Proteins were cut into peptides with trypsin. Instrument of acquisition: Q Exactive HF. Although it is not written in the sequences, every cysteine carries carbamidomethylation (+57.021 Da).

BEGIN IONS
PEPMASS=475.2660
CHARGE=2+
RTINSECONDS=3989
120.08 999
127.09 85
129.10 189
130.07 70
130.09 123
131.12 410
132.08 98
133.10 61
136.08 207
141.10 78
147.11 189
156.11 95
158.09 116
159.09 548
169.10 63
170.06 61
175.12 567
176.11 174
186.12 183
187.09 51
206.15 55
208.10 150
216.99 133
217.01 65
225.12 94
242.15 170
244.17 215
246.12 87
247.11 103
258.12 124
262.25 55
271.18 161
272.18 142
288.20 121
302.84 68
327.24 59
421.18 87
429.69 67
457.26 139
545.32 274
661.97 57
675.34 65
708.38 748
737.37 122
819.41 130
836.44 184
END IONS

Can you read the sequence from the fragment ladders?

The uncharged mass of the precursor at m/z 475.2660 (2+) is 948.517 Da.

Stepping through the y ions from the C-terminus, beginning from water plus a proton (19.018):
y1 175.12: +156.10 = R
y2 288.20: +113.08 = L/I
y4 545.32: +257.12 = a gap that may be A + W, or E + K, or E + Q (this step gives no order)
y5 708.38: +163.06 = Y
y6 836.44: +128.06 = Q
The whole peptide (MH+) lies 113.08 above the last y ion, matching L/I

Reading, N- to C-terminus: LQY[257.12]LR (unresolved stretches are given as masses). L stands for leucine or isoleucine, which have the same mass.

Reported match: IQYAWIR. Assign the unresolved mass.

The gap of 257.12 is AW, calculated 257.116.
Whole peptide: calculated 948.518 Da, measured 948.517.

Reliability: 99%
Fragment assignments: 136.08 is Imm-Y, 158.09 is y1-NH3, 159.09 is Imm-W, 175.12 is y1, 225.12 is b2-NH3, 242.15 is b2, 258.12 is int. AW, 271.18 is y2-NH3, 288.20 is y2, 457.26 is y3-NH3, 545.32 is y4, 708.38 is y5, 819.41 is y6-NH3, 836.44 is y6